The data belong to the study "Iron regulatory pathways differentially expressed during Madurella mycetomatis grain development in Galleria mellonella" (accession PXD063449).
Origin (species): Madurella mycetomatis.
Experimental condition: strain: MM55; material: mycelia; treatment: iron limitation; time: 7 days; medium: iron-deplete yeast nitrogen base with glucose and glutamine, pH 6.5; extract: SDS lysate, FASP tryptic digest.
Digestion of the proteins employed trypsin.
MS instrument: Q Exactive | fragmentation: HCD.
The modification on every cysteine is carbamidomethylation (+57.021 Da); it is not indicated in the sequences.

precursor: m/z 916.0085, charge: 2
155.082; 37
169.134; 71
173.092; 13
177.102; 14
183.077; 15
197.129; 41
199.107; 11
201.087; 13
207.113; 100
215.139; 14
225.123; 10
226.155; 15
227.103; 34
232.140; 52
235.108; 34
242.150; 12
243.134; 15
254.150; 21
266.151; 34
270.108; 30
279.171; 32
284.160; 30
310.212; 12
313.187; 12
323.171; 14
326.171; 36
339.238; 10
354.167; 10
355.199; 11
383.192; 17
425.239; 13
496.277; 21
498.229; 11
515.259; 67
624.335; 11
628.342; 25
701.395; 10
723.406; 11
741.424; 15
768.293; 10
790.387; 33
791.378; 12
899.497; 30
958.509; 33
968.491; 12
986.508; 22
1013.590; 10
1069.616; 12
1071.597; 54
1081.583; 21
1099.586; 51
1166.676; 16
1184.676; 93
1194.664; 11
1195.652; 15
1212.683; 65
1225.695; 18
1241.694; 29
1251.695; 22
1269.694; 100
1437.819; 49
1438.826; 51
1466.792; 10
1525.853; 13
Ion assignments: 279.171 (y2 +FL), 201.087 (b2 +EA), 790.387 (b7), 986.508 (b9 +PV), 1099.586 (b10 +L), 1212.683 (b11 +L), 1269.694 (b12 +G), 183.077 (b2-H2O), 968.491 (b9-H2O), 1081.583 (b10-H2O), 1194.664 (b11-H2O), 1195.652 (b11-NH3), 1251.695 (b12-H2O), 173.092 (a2), 958.509 (a9), 1071.597 (a10), 1184.676 (a11), 1241.694 (a12), 254.150 (GPV internal), 266.151 (PVS-H2O internal), 284.160 (PVS internal), 310.212 (PVL internal)
Best hit: EAGFQTRPVLLGPVSFL
Conf.: high
Modifications: none; Monoisotopic mass: 1830.0040 Da; Precursor error: -0.8 ppm; Share of listed intensity explained: 42%; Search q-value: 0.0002; From protein: 5-methyltetrahydropteroyltriglutamate--homocysteine S-methyltransferase (MMYC01_210175, A0A175VRB1); Specificity: one end was not made by the enzyme